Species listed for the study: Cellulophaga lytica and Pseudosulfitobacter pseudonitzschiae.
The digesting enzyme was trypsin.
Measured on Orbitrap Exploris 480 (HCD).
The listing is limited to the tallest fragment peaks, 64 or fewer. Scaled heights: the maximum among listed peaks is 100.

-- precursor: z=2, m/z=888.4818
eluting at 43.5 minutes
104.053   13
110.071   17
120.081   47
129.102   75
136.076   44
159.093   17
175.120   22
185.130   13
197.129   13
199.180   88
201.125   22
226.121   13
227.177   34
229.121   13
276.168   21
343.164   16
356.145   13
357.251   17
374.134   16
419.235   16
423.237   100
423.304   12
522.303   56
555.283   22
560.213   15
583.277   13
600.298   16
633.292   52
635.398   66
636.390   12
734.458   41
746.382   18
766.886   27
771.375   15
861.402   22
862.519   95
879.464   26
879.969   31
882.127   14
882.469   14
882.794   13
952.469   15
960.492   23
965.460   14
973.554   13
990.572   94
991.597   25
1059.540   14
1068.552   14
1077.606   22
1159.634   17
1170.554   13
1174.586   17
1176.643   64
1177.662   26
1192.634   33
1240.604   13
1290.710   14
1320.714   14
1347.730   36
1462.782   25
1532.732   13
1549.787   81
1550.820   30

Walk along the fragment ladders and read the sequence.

Neutral precursor mass: 1774.949 Da, from m/z 888.4818 at charge 2+.

y ladder as read from the C-terminus, with water plus a proton (19.018) as the base:
y1 175.120: +156.102 = R
y2 276.168: +101.048 = T
y3 423.237: +147.069 = F
y4 522.303: +99.066 = V
y5 635.398: +113.095 = L/I
y6 734.458: +99.060 = V
y7 862.519: +128.061 = Q
y8 990.572: +128.053 = Q
y9 1176.643: +186.071 = W
From the final y ion to the whole peptide (MH+): 599.31 = residues left unassigned

Take a proton (1.007) as the start and read the b series from the N-terminus:
b2 227.177: +226.170 = maybe L/I + L/I
b? 600.298: +373.121 = residues left unassigned

What the steps support is <gap 226.170><gap 373.121>WQQVLVFTR; they leave the rest open. Leu and Ile weigh the same, so both are written L.

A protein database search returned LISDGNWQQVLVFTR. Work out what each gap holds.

LI weighs 226.168, for the gap of 226.170.
SDGN weighs 373.123, for the gap of 373.121.
Its calculated mass is 1774.937 Da, and the precursor gives 1774.949.

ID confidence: 99%
Peak labels: 423.237 [y3], 862.519 [y7], 990.572 [y8], 199.180 [a2], 1549.787 [y13], 635.398 [y5], 1176.643 [y9], 522.303 [y4], 120.081 [immonium F], 734.458 [y6], 1347.730 [y11], 227.177 [b2], 879.969 [prec-NH3^2+], 766.886 [y13-NH3^2+], 879.464 [prec-H2O^2+], 175.120 [y1], 201.125 [int(IS)], 276.168 [y2], 1159.634 [y9-NH3], 159.093 [immonium W], 600.298 [b6], 374.134 [int(SDGN)], 1290.710 [y10], 973.554 [y8-NH3], 1532.732 [y13-NH3], 583.277 [b6-NH3]
Apparently also in the isolation window: AIVWHDENFGATFDVVDIPEEMK/3 at m/z 888.09, with 185.130 [b2], 633.292 [y5], 746.382 [y6], 861.402 [y7], 1059.540 [y9]